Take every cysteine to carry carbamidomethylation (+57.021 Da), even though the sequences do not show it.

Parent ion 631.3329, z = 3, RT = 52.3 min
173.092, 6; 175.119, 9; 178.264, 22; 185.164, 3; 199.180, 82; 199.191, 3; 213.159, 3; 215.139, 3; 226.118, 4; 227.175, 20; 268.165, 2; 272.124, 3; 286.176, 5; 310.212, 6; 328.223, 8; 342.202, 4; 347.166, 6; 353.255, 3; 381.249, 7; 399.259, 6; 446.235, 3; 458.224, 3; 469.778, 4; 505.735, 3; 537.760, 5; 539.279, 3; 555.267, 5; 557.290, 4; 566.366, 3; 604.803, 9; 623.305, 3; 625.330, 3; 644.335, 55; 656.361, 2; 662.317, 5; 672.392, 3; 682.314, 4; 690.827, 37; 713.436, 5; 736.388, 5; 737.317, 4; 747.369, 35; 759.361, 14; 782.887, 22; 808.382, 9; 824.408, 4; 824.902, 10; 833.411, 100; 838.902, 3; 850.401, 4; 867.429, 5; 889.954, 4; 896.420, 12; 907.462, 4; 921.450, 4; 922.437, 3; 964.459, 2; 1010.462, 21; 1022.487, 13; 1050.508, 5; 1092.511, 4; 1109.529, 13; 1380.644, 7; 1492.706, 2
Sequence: LITAIGDVVNHDPTVGDR - very strong, 99%
Modified residues: none
Formula: C81H134N24O28
Precursor mass error: -1.6 ppm
Share of listed intensity explained: 79%
From protein: Alpha-1,4 glucan phosphorylase (PYGM, B0CM64)
Residues: 623-640
Identified fragments: 175.119 is y1, 347.166 is y3, 446.235 is y4, 644.335 is y6, 759.361 is y7, 896.420 is y8, 1010.462 is y9, 505.735 is y9^2, 1109.529 is y10, 555.267 is y10^2, 604.803 is y11^2, 662.317 is y12^2, 1380.644 is y13, 690.827 is y13^2, 747.369 is y14^2, 782.887 is y15^2, 833.411 is y16^2, 889.954 is y17^2, 227.175 is b2, 328.223 is b3, 399.259 is b4, 1092.511 is y10-17, 682.314 is y13-17^2, 824.408 is y16-18^2, 824.902 is y16-17^2, 310.212 is b3-18, 381.249 is b4-18, 199.180 is a2, 625.330 is p-18^3, 173.092 is int(TA), 215.139 is int(IT), 268.165 is int(ITA-18), 272.124 is int(GDV), 286.176 is int(ITA)

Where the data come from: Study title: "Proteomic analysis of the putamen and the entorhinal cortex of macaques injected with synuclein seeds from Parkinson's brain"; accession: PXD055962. Experimental condition: organism: Papio (baboon). Enzyme: trypsin. Fragment spectra were generated by HCD and measured on Orbitrap Fusion Lumos.